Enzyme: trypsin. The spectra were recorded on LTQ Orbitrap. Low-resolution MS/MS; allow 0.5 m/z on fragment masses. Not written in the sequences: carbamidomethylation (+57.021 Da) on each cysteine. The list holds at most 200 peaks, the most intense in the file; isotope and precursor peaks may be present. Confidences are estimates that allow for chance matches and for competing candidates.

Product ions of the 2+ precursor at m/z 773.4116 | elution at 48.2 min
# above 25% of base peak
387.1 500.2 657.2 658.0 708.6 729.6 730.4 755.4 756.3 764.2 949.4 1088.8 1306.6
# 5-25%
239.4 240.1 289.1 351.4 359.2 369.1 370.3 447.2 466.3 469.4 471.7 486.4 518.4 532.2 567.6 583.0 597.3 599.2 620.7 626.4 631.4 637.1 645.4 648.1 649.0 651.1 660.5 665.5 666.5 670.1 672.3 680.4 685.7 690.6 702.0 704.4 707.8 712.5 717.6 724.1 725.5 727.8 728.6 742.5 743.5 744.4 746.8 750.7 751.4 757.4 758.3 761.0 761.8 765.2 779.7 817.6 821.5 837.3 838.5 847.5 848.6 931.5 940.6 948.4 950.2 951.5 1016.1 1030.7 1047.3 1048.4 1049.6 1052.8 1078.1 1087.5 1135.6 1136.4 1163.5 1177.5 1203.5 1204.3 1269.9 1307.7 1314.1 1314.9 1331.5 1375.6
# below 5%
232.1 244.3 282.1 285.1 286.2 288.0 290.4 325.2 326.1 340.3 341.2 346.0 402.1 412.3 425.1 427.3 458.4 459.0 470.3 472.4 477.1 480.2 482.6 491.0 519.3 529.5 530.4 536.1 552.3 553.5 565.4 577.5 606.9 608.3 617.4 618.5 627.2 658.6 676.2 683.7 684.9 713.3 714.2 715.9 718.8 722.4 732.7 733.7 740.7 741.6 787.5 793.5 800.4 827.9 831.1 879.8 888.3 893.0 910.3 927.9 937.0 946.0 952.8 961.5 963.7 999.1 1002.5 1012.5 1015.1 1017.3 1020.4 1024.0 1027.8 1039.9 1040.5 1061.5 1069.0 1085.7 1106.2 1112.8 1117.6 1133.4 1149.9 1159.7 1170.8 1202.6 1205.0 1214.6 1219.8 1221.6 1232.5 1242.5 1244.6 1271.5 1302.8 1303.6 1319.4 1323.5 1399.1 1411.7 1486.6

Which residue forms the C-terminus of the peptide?
Lysine (K)

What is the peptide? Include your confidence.
TIQDHLLQVEESK[Label:13C(6)], probability 99%

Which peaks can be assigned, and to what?
y2 240.1, y3 369.1, y5 597.3, y6 725.5, y7 838.5, y8 951.5, y9 1088.8, y10 1203.5, b7 821.5, b8 949.4, b9 1048.4, b10 1177.5, b11 1306.6, b3-H2O 325.2, b8-H2O 931.5, b10-H2O 1159.7, precursor-H2O^2 764.2, b8+i 950.2, b9+i 1049.6, y10+i 1204.3, b11+i 1307.7

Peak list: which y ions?
y2, y3, y5, y6, y7, y8, y9 and y10.